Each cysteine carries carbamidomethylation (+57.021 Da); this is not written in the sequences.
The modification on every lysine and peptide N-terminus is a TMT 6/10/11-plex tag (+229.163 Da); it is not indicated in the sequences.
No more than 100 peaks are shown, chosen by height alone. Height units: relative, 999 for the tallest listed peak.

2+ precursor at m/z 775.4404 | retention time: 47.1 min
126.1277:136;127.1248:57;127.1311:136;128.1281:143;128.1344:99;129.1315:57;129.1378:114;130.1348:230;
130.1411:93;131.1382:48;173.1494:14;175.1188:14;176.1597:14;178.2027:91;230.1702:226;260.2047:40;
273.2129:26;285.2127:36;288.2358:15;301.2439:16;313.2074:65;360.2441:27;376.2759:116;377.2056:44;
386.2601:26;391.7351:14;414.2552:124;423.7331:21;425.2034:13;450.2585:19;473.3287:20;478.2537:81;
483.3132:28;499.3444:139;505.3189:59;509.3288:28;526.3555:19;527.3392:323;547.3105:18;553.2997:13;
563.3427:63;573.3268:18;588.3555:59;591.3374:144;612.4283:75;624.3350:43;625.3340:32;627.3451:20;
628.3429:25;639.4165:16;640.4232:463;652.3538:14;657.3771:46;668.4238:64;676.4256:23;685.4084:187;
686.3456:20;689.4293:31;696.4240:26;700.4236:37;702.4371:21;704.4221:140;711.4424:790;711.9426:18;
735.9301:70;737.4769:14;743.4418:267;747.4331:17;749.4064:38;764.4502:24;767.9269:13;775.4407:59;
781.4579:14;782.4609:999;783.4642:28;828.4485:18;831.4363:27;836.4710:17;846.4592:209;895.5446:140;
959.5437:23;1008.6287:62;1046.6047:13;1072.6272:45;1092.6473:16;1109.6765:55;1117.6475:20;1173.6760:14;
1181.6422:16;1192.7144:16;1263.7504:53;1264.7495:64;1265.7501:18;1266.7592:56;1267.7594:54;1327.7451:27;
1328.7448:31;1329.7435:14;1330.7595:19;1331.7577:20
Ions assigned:
y1 +K: 376.2759
y2 +E: 505.3189
y3 +M(+15.99): 652.3538
y4 +P: 749.4064
y5 +P: 846.4592
y5++: 423.7331
y6 +L: 959.5437
y7 +I: 1072.6272
y8 +T: 1173.6760
b1 +M(+15.99): 377.2056
b2 +T: 478.2537
b3 +I: 591.3374
b4 +L: 704.4221
y3-CH4SO: 588.3555
y4-CH4SO: 685.4084
y5-CH4SO: 782.4609
y5-H2O: 828.4485
y5-CH4SO++: 391.7351
y6-CH4SO: 895.5446
y7-CH4SO: 1008.6287
y8-CH4SO: 1109.6765
b2-CH4SO: 414.2552
b3-CH4SO: 527.3392
b3-H2O: 573.3268
b4-CH4SO: 640.4232
b5-CH4SO: 737.4769
a2: 450.2585
a3: 563.3427
a4: 676.4256
parent-CH4SO++: 743.4418
parent++: 775.4407
tag ion: 230.1702
tag reporter: 126.1277
tag reporter: 127.1248
tag reporter: 127.1311
tag reporter: 128.1281
tag reporter: 128.1344
tag reporter: 129.1315
tag reporter: 129.1378
tag reporter: 130.1348
tag reporter: 130.1411
tag reporter: 131.1382
y5-CH4SO iso1: 783.4642
Peptide call: M(+15.99)TILPPM(+15.99)EK, 99%
Modified residues: oxidation on M1 and oxidation on M7
Elemental formula: C63[13C]8H122N12[15N]2O19S2
Theoretical neutral mass: 1548.8661 Da
Precursor mass error: +0.1 ppm
Cleavages seen: 8 of 8
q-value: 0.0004
Protein: Alanine aminotransferase 1 (Gpt, Q8QZR5)
Residues: 468-476
Observed mass: 1548.866 Da
Order not fixed by the main ion series: none

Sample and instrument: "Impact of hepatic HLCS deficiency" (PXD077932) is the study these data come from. Derived from Mus musculus. Recorded for this sample: run type: fraction series; material: liver; genotype: Hlcs floxed; time: 24 h fasted; tmt mix: eGFP-injected control and iCre-injected Hlcs liver knockout; fraction: 5. Digestion enzyme: trypsin. Setup: Orbitrap Fusion Lumos, HCD.